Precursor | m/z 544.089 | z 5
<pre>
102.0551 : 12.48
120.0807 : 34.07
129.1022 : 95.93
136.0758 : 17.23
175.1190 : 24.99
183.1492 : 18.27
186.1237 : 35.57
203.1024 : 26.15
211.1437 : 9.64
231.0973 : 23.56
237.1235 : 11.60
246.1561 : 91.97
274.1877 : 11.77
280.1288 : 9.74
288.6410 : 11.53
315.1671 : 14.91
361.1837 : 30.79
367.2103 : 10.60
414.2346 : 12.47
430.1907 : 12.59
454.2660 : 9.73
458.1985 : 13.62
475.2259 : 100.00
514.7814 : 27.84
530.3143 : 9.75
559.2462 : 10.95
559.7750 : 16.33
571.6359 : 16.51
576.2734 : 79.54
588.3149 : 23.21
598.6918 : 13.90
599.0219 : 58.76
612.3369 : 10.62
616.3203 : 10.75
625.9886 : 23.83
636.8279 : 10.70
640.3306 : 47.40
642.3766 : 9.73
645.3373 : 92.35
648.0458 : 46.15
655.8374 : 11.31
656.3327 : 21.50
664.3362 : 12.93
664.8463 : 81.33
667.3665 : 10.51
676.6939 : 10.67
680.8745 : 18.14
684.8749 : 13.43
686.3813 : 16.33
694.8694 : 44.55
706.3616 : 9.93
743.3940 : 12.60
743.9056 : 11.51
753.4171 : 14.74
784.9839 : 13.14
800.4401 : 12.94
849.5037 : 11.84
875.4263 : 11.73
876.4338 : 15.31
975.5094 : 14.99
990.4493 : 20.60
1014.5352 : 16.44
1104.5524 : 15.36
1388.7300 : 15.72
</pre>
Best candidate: GKEVLMRVDFNVPLKDGEITNDAR - confident, 99%
Formula: C117H194N34O38S; Calculated mass: 2715.4014 Da; Matched intensity: 64%; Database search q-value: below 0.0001; Protein: Phosphoglycerate kinase (pgk, B2UKW8); Taxon: Akkermansia muciniphila; Residues the ladder does not order: G1-K2, L5-D9, G17-E18
Peak identities: y4 at 475.2259, b11++ at 645.3373, y2 at 246.1561, y12++ at 664.8463, y5 at 576.2734, int(PLKDGE) at 640.3306, b12++ at 694.8694, b2 at 186.1237, immonium F at 120.0807, y3 at 361.1837, b9++ at 514.7814, y1 at 175.1190, b10++ at 588.3149, y12-NH3++ at 656.3327, y9 at 990.4493, int(PL-CO) at 183.1492, b18++ at 1014.5352, y10++ at 559.7750, b12 at 1388.7300, b3 at 315.1671, y4-NH3 at 458.1985, b13++ at 743.3940, int(KDGE) at 430.1907, immonium E at 102.0551, b4 at 414.2346, y8 at 875.4263, y5++ at 288.6410, y12-H2O++ at 655.8374, y5-NH3 at 559.2462, y11++ at 616.3203, b11-NH3++ at 636.8279, b18+++ at 676.6939, y5-NH3++ at 280.1288, int(PLKD) at 454.2660, int(PL) at 211.1437

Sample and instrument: The material is from Akkermansia muciniphila ATCC BAA-835. The sample: strain: MucT (ATCC BAA-835); material: cells; medium: basal medium; treatment: vehicle control; time: 21 h. The protease used was trypsin. MS2 spectra: HCD, acquired on Orbitrap Exploris 480.